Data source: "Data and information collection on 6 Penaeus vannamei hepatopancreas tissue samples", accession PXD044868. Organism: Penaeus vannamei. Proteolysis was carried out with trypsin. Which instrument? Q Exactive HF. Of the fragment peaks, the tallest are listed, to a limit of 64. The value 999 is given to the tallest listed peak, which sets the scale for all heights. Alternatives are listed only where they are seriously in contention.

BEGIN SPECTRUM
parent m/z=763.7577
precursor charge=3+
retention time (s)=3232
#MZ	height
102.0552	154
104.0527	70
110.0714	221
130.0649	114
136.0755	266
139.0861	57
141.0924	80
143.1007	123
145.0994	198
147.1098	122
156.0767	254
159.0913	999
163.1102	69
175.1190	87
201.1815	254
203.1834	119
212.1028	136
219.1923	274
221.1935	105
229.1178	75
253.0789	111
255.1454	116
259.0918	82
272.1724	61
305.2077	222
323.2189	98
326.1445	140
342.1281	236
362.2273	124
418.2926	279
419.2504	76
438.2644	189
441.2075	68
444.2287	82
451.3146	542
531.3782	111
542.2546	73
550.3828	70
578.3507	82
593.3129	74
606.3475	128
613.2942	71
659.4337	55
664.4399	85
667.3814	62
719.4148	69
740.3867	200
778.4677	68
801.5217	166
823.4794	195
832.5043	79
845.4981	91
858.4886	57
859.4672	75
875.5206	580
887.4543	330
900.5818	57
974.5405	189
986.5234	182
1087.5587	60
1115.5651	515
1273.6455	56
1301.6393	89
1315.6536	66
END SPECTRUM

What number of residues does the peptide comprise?
Its length is 14 residues.

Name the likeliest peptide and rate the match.
[+304.2054]-NSSFFVEWIPNNVK[+304.2054], secure, 99%

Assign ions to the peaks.
102.0552: imm. E; 159.0913: imm. W; 212.1028: int PN; 229.1178: int VE; 326.1445: int PNN; 419.2504: b1; 438.2644: y5^2; 451.3146: y1; 550.3828: y2; 593.3129: b3; 740.3867: b4; 778.4677: y4; 858.4886: y5-NH3; 875.5206: y5; 887.4543: b5; 986.5234: b6; 1115.5651: b7; 1273.6455: a8; 1301.6393: b8

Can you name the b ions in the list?
b1, b3, b4, b5, b6, b7 and b8.

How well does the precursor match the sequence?
We calculate m/z 763.7544, so the error is +4.3 ppm.

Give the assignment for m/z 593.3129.
The peak at m/z 593.3129 belongs to b3, i.e. the first 3 residues (NSS), charge 1+.

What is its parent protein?
Tubulin beta chain (C7M84_018077, A0A423SID4), residues 342 to 355 (other genes whose proteins hold it: 2).